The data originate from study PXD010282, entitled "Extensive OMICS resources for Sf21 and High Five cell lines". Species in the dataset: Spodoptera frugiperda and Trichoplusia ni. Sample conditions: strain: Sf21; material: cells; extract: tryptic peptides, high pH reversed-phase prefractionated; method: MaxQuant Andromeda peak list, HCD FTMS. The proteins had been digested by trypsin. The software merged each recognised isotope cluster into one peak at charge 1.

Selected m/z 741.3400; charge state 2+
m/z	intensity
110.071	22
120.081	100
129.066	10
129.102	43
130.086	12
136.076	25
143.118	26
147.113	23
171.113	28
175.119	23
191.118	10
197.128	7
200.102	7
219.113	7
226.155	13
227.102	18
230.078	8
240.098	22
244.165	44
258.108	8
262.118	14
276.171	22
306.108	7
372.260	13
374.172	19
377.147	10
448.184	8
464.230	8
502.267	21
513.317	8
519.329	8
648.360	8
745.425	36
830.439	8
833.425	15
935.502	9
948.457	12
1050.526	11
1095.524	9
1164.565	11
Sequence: EQEFDGQALSMAR
P(correct): 50%
Competing matches: EQEFDGQAISMAR [50%]
Neutral mass: 1480.665 Da
Interpreted peaks for the first candidate: {"imm. F": 120.081, "y1": 175.119, "b2-H2O": 240.098, "b2": 258.108, "int. FDGQ": 448.184, "y4": 464.230, "y8": 833.425, "y9": 948.457, "y10": 1095.524}